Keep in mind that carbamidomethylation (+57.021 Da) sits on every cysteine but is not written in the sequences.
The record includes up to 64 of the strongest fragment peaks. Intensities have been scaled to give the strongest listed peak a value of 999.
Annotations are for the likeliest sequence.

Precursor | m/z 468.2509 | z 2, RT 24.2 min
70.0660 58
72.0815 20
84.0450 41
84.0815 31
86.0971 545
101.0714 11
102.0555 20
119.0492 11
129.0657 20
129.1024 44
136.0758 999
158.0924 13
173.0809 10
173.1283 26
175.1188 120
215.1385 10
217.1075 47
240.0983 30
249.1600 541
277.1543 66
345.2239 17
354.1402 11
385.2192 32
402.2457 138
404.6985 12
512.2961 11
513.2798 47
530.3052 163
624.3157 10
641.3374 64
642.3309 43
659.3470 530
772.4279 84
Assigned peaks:
imm(E-H2O) 84.0450
imm(L/I) 86.0971
imm(Q) 101.0714
imm(E) 102.0555
imm(Y) 136.0758
y(1)-NH3+ 158.0924
y(1)+ 175.1188
a(2)+ 249.1600
b(2)+ 277.1543
y(3)+ 345.2239
y(4)-NH3+ 385.2192
y(4)+ 402.2457
y(5)-NH3+ 513.2798
y(5)+ 530.3052
y(6)-H2O+ 641.3374
y(6)+ 659.3470
y(7)+ 772.4279
Candidate sequences:
1. YIEQGGLR (secure)
PTMs: none; Matched intensity: 90%; Bond coverage: 6 of 7; Taxon: Leishmania mexicana; Order taken from the database: G6-L7

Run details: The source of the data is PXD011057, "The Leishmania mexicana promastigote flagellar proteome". Organism: Leishmania mexicana MHOM/GT/2001/U1103. The proteins were cleaved with trypsin. Data were collected on Q Exactive.